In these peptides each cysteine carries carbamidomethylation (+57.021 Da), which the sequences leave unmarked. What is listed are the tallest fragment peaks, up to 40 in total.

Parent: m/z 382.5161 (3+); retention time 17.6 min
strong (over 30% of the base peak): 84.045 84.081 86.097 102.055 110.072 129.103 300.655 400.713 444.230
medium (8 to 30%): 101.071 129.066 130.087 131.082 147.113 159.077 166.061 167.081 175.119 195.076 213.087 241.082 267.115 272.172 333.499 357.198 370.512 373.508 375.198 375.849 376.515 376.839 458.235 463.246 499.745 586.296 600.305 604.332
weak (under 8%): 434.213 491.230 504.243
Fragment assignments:
175.12 → y1
463.25 → y3
600.31 → y4
300.66 → y4++
357.20 → y5++
400.71 → y6++
444.23 → y7++
499.75 → y8-H2O++
241.08 → b2-H2O
102.06 → a1
376.52 → precursor-H2O+++
376.84 → precursor-NH3+++
84.05 → imm E-H2O
84.08 → imm K-NH3
86.10 → imm L/I
110.07 → imm H
Interpretation: EESSIHCKR (0.90)
Mods: only the fixed ones | Molecular formula: C45H76N16O17S | Share of listed intensity explained: 60% | Taxon: Homo sapiens | Order not fixed by the main ion series: C7-K8

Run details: Taxon: Homo sapiens. Sample details: material: glioblastoma cell line cells. Tandem mass spectra were obtained by HCD.